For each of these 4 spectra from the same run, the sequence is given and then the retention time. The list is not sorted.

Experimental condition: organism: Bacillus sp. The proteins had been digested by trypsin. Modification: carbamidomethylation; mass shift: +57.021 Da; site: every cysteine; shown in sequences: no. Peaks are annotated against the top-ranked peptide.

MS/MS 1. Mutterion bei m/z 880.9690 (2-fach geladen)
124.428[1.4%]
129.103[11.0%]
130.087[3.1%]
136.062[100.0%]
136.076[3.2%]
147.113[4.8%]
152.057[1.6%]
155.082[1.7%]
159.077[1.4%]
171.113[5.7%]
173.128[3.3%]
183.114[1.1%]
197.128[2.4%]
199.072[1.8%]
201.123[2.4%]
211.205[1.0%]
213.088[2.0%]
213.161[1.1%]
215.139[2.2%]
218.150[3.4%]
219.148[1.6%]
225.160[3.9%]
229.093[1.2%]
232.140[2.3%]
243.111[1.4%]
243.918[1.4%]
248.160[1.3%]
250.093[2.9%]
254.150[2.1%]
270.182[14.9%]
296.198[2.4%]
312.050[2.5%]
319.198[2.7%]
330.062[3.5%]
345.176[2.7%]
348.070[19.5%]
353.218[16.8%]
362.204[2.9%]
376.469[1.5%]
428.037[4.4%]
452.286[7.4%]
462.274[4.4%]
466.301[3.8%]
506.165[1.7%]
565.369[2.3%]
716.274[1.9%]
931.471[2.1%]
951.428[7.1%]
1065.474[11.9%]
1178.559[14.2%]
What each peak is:
- 147.113: y1
- 218.150: y2
- 319.198: y3
- 951.428: y9
- 1065.474: y10
- 1178.559: y11
- 171.113: b2
- 270.182: b3
- 129.103: y1-H2O
- 130.087: y1-NH3
- 201.123: y2-NH3
- 466.301: b5-H2O
- 565.369: b6-H2O
Peptide matches:
1) IGVLTVLNGTTDEETAK	confident, 99%
Elution time: 58.8 minutes

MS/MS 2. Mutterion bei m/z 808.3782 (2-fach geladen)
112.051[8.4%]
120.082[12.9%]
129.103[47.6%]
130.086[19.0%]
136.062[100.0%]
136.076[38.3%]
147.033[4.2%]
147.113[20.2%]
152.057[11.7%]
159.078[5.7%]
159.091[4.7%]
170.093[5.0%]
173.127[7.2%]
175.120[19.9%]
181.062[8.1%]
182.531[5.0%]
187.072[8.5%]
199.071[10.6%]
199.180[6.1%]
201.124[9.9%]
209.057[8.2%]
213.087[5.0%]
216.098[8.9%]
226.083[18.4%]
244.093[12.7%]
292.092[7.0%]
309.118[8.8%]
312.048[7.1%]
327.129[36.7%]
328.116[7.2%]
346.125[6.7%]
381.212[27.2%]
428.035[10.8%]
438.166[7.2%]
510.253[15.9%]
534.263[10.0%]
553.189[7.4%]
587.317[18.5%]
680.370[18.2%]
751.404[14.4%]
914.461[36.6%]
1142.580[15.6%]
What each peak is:
- 147.113: y1
- 381.212: y3
- 510.253: y4
- 680.370: y6
- 751.404: y7
- 914.461: y8
- 1142.580: y10
- 244.093: b2
- 129.103: y1-H2O
- 130.086: y1-NH3
- 201.124: y2-NH3
- 226.083: b2-H2O
- 327.129: b3-H2O
- 328.116: b3-NH3
- 216.098: a2
- 346.125: internal TED
- 136.076: Imm-Y
Peptide matches:
1) ENTEDIYAGIEYAK	confident, 99%
Elution time: 52.1 minutes

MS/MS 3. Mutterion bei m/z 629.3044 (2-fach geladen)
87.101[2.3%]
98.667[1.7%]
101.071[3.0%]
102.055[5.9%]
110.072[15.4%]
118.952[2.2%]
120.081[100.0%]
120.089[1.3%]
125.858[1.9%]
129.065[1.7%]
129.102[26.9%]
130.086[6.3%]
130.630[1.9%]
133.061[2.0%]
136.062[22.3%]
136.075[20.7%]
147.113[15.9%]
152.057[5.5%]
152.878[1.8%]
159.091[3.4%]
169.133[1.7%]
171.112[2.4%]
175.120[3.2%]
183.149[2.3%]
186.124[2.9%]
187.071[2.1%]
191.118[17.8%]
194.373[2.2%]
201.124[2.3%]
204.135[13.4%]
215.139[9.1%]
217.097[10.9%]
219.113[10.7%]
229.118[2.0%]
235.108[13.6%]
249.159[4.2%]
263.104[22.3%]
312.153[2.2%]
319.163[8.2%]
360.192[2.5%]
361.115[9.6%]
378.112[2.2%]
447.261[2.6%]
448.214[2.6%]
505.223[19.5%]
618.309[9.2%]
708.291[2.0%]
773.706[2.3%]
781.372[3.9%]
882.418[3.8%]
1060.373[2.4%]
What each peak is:
- 147.113: y1
- 204.135: y2
- 319.163: y3
- 505.223: y5
- 618.309: y6
- 781.372: y7
- 882.418: y8
- 263.104: b2
- 129.102: y1-H2O
- 130.086: y1-NH3
- 186.124: y2-H2O
- 235.108: a2
- 171.112: internal IG
- 187.071: internal GE
- 201.124: internal DL-CO
- 215.139: internal LT
- 229.118: internal DL
- 102.055: Imm-E
- 120.081: Imm-F
- 136.075: Imm-Y
Peptide matches:
1) FDLTYIGEDGK	confident, 99%
Elution time: 56.0 minutes

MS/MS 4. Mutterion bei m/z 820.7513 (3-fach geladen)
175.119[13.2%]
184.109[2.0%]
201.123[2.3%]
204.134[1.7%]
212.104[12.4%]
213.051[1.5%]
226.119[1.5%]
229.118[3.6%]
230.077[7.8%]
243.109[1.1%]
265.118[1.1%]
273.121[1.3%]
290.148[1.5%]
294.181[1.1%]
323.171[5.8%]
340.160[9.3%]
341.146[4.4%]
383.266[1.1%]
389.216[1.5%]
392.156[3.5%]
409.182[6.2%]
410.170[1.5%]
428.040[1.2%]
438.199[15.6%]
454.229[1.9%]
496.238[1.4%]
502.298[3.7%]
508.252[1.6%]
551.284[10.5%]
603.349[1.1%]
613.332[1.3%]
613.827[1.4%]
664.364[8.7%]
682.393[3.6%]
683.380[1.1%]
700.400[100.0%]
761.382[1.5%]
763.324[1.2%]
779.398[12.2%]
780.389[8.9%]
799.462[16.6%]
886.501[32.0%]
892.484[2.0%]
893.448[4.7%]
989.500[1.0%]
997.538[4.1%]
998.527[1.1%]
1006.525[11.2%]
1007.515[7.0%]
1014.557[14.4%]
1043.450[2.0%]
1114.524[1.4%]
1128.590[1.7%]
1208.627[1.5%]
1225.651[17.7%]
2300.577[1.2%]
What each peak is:
- 175.119: y1
- 290.148: y2
- 389.216: y3
- 502.298: y4
- 603.349: y5
- 700.400: y6
- 799.462: y7
- 886.501: y8
- 1014.557: y9
- 1128.590: y10
- 1225.651: y11
- 613.332: y11²⁺
- 230.077: b2
- 893.448: b8
- 273.121: y2-NH3
- 682.393: y6-H2O
- 683.380: y6-NH3
- 997.538: y9-NH3
- 1208.627: y11-NH3
- 213.051: b2-NH3
- 763.324: b7-NH3
- 184.109: internal NP-CO
- 201.123: internal DL-CO
- 212.104: internal NP
- 226.119: internal PQ
- 229.118: internal DL
- 243.109: internal NQ
- 323.171: internal PPQ
- 340.160: internal PNQ
- 341.146: internal PQD
- 438.199: internal PPQD
- 454.229: internal PQDL
- 551.284: internal PPQDL
- 664.364: internal PPQDLI
Peptide matches:
1) DNPPQDLIDLNPNQSVPTLVDR	confident, 98%
Elution time: 67.1 minutes